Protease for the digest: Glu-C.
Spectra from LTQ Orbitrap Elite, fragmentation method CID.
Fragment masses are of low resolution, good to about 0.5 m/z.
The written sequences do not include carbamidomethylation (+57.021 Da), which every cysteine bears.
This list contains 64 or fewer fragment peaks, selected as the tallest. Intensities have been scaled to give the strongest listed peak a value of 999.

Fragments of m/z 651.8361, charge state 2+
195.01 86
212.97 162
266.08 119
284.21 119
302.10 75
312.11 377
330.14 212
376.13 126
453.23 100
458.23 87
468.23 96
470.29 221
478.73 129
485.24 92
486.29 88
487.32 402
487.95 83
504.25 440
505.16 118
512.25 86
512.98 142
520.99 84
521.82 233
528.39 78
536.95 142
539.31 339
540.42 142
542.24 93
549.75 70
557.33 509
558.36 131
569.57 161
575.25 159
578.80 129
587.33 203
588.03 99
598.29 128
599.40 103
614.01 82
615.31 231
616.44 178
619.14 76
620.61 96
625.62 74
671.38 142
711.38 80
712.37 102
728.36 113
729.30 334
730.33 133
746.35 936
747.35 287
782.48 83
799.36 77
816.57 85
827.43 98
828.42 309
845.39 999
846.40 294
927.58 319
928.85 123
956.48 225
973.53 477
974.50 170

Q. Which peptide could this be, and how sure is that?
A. (ac)-STVKVNGAKNGGE
Estimated probability: 0.99

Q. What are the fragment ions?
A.
- y4, 376.13
- y5, 504.25
- y6, 575.25
- y8, 746.35
- y9, 845.39
- y10, 973.53
- y10^2, 487.32
- y11^2, 536.95
- y12^2, 587.33
- b3, 330.14
- b4, 458.23
- b5, 557.33
- b6, 671.38
- b7, 728.36
- b8, 799.36
- b9, 927.58
- b11^2, 549.75
- y7-NH3, 615.31
- y8-NH3, 729.30
- y9-H2O, 827.43
- y9-NH3, 828.42
- y10-NH3, 956.48
- b3-H2O, 312.11
- b5-H2O, 539.31
- b7-NH3, 711.38
- b8-NH3, 782.48
- a3, 302.10
- y5 iso1, 505.16
- b5-H2O iso1, 540.42
- b5 iso1, 558.36
- y8-NH3 iso1, 730.33
- y8 iso1, 747.35
- y9 iso1, 846.40
- y10 iso1, 974.50